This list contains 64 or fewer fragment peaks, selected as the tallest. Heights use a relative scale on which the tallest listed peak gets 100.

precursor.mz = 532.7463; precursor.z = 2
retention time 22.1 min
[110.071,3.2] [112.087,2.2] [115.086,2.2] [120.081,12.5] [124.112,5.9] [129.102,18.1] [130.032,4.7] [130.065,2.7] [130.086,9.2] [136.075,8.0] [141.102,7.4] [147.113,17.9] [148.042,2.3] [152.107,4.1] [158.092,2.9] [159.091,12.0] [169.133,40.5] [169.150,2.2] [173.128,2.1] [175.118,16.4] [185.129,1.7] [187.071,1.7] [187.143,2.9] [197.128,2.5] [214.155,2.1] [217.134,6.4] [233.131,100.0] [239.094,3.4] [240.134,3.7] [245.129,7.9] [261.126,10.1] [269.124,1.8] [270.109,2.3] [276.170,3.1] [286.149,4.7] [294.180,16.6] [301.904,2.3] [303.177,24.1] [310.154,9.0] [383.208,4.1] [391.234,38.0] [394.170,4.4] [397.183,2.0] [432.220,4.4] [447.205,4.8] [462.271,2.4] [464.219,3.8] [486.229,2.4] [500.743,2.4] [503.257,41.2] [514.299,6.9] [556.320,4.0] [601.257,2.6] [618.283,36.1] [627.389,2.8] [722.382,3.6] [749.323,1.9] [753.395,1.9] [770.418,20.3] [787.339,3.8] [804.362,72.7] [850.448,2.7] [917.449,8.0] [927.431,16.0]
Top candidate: M[+15.9949]IWDAEQR - very strong
Modifications: oxidation on M1; Molecular formula: C45H69N13O15S; Share of listed intensity explained: 54%; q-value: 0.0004; Precursor neutral mass: 1063.478 Da; Termini: one end was not made by the enzyme
Fragment annotation: 112.087 immonium R-NH3 | 158.092 y1-NH3 | 159.091 immonium W | 175.118 y1 | 187.071 internal DA | 197.128 b2-CH4SO | 233.131 a2 | 261.126 b2 | 286.149 y2-NH3 | 303.177 y2 | 383.208 b3-CH4SO | 394.170 y6-NH3++ | 432.220 y3 | 447.205 b3 | 486.229 y4-NH3 | 500.743 precursor-CH4SO++ | 503.257 y4 | 601.257 y5-NH3 | 618.283 y5 | 787.339 y6-NH3 | 804.362 y6 | 917.449 y7

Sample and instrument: Digestion: trypsin. MS2 spectra: HCD, acquired on Q Exactive.